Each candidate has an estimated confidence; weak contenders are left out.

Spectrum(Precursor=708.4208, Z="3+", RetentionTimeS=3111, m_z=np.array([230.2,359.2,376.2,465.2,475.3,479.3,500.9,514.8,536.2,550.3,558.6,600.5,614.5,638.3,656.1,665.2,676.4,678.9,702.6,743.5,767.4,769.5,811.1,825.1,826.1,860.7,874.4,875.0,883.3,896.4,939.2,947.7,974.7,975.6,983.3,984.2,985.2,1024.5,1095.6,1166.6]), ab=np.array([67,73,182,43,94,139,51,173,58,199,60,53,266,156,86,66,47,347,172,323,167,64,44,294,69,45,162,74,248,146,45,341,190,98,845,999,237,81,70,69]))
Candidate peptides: no peptide assigned
Observed mass: 2122.241 Da

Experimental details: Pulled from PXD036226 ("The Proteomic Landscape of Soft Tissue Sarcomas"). Organism of origin: Homo sapiens. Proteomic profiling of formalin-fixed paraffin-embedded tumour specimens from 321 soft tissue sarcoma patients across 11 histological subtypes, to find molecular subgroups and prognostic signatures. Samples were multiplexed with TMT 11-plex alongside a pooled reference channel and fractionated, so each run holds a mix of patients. Sample conditions: material: formalin-fixed paraffin-embedded tumour tissue; clinical group: soft tissue sarcoma; mixed: 10 sarcoma patient samples plus pooled reference; fraction: high-pH fraction 04. The peptides result from digestion with trypsin. Fragmentation was carried out by CID, with Orbitrap Fusion Lumos as the instrument. Fragment m/z values are accurate only to about 0.5.